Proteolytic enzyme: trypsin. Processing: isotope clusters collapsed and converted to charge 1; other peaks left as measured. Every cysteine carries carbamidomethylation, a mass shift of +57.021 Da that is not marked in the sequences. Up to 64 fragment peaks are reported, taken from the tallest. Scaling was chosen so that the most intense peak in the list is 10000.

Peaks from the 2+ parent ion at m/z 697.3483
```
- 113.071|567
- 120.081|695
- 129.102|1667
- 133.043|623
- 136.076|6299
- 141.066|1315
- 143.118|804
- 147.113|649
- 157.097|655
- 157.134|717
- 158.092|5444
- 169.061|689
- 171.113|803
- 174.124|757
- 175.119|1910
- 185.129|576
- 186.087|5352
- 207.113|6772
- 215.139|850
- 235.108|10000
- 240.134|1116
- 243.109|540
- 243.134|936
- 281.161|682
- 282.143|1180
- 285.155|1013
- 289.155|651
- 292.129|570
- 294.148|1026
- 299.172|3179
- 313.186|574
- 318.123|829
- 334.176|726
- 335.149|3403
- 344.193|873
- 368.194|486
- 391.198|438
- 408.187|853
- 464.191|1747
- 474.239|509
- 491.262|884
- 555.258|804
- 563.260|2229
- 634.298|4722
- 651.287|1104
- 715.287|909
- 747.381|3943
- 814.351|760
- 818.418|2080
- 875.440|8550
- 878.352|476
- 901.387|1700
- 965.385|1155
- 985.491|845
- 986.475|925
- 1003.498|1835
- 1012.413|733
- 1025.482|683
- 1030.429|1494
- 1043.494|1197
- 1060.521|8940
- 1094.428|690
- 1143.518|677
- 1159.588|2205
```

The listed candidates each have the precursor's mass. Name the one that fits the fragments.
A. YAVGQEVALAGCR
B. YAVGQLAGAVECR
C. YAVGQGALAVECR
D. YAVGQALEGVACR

Select C (YAVGQGALAVECR).

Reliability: 99%
Assigned peaks: 129.102 VG-CO internal | 133.043 immonium C(cam) | 136.076 immonium Y | 143.118 AV-CO internal | 157.097 VG internal | 157.134 AL-CO internal | 158.092 y1-NH3 | 171.113 AV internal | 175.119 y1 | 185.129 AL internal | 186.087 GQ internal | 207.113 a2 | 235.108 b2 | 243.109 GQG internal | 285.155 VGQ internal | 313.186 GALA internal | 318.123 y2-NH3 | 334.176 b3 | 335.149 y2 | 391.198 b4 | 464.191 y3 | 563.260 y4 | 634.298 y5 | 747.381 y6 | 818.418 y7 | 875.440 y8 | 985.491 y9-H2O | 986.475 y9-NH3 | 1003.498 y9 | 1043.494 y10-NH3 | 1060.521 y10 | 1159.588 y11